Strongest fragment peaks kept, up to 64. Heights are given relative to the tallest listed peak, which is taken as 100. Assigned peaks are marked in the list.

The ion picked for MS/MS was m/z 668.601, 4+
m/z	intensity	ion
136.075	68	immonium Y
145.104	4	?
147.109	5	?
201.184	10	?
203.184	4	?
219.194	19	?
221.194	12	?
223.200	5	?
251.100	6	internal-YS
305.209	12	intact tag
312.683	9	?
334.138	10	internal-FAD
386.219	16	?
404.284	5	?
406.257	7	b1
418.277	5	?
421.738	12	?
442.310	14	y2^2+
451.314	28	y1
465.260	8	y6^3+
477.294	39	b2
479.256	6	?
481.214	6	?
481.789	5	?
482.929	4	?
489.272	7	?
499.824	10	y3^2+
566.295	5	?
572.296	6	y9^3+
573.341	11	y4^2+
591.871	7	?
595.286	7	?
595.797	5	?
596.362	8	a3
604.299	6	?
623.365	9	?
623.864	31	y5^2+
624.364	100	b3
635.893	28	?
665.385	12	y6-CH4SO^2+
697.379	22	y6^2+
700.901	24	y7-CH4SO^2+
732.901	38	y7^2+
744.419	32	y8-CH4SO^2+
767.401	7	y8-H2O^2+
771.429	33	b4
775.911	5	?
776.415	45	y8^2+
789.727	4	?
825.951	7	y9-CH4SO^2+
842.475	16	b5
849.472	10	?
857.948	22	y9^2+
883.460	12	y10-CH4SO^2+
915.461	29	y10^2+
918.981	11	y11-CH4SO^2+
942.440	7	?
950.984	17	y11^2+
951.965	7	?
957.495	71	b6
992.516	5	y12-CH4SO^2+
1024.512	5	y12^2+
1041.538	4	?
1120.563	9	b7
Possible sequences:
#1 (+304.21)-TAFFADYSAM(+15.99)TM(+15.99)DK(+304.21)K(+304.21) (near certain, 99%)
PTMs: an iTRAQ 8-plex tag on the N-terminus, oxidation on M10, oxidation on M12, an iTRAQ 8-plex tag on K14 and an iTRAQ 8-plex tag on K15
Chemical formula: C98[13C]21H187N26[15N]3O35S2
Monoisotopic mass: 2670.3801 Da
Backbone bonds with an ion: 14 of 14
Organism: Phaeodactylum tricornutum
Precursor neutral mass: 2670.375 Da
Order not fixed by the main ion series: none

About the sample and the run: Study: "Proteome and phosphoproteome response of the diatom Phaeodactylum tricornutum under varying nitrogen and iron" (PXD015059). The sample analysed here came from Phaeodactylum tricornutum. Experimental condition: material: cells. Digestion of the proteins employed trypsin. The measurements were made on LTQ Orbitrap Velos.